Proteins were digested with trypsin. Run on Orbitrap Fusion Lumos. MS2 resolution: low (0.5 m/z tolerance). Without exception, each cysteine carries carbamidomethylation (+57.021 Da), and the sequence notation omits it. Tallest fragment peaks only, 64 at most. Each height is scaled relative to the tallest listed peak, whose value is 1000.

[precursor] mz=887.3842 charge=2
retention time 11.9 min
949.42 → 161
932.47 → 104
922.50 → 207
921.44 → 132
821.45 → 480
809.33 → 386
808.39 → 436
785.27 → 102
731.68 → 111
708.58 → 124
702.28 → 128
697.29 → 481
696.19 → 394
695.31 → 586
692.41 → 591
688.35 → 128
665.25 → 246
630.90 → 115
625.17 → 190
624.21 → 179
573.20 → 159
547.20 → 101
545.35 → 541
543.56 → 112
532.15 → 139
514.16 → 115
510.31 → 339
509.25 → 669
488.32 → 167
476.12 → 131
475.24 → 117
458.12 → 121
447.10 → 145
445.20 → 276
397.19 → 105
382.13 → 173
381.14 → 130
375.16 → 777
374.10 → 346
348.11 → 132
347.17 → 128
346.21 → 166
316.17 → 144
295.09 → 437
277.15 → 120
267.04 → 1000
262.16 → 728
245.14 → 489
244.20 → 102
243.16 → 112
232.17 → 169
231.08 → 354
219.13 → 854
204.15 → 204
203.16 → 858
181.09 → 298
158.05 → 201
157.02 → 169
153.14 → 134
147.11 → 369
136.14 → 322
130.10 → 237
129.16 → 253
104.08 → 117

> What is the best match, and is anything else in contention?
MVEDACM(ox)LLADYNGR, probability 99%

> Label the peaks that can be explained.
  346.21 y3
  509.25 y4
  624.21 y5
  695.31 y6
  808.39 y7
  921.44 y8
  231.08 b2
  475.24 b4
  157.02 y1-H2O
  158.05 y1-NH3
  688.35 b6-H2O
  203.16 a2
  447.10 a4
  136.14 immonium Y

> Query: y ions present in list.
y3, y4, y5, y6, y7 and y8.